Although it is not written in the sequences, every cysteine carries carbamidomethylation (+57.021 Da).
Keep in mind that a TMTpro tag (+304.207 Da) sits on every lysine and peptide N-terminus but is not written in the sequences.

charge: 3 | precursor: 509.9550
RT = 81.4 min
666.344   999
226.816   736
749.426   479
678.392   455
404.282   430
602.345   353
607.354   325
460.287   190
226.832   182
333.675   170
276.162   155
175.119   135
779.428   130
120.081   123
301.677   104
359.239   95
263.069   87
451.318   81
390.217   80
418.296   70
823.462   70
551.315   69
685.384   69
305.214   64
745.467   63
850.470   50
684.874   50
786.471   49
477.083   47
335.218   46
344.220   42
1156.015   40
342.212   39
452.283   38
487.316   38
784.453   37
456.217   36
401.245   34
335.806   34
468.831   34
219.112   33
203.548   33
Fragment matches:
y1	175.12
y3	359.24
y4	460.29
y5	607.35
y6	678.39
y7	749.43
b1	404.28
b2	551.32
b3	666.34
b4	779.43
b5	850.47
y3-NH3	342.21
b2-CH4SO	487.32
b3-CH4SO	602.35
b5-CH4SO	786.47
internal AF	219.11
internal M[+15.9949]D	263.07
F immonium	120.08
cleaved tag	305.21
First choice: VM[+15.9949]DLAAFTLAR - confident, 99%
Mods: oxidation on M2 | Calculated mass: 1526.8451 Da | Precursor mass error: -1.3 ppm | Bond coverage: 9 of 10 | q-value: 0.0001 | Neutral mass: 1526.843 Da | Order not fixed by the main ion series: L9-A10

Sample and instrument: For digestion, trypsin was used. MS instrument: Orbitrap Fusion Lumos.